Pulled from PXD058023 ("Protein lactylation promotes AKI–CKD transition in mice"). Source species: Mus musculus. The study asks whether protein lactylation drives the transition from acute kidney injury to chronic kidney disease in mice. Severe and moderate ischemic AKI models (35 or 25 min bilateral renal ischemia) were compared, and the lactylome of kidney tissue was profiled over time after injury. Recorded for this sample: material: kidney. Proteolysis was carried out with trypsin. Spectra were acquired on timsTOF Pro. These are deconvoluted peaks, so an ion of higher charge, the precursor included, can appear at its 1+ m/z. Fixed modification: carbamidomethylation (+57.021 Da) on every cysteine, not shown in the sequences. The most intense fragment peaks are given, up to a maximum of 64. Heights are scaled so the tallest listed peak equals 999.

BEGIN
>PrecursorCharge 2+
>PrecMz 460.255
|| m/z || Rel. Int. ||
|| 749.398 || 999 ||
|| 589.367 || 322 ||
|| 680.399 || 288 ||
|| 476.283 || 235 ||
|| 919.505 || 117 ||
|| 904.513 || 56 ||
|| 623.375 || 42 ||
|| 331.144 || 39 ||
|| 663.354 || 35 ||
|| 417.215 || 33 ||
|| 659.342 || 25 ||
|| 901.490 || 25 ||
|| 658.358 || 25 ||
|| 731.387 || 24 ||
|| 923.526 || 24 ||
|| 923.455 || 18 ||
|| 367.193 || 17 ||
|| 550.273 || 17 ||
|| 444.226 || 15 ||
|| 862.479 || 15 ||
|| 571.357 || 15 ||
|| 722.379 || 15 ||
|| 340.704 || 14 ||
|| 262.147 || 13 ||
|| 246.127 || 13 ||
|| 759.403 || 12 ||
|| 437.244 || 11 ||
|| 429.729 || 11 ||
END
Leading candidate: GLCLK(+86.04)SR
Estimated confidence: about even
Competing matches: GLCIK(+86.04)SR [about even]
Annotation under the best match:
  262.147 y2
  331.144 b3
  444.226 b4
  476.283 y3
  571.357 y4-18
  589.367 y4
  658.358 b5
  731.387 y5-18
  749.398 y5
  862.479 y6
  919.505 precursor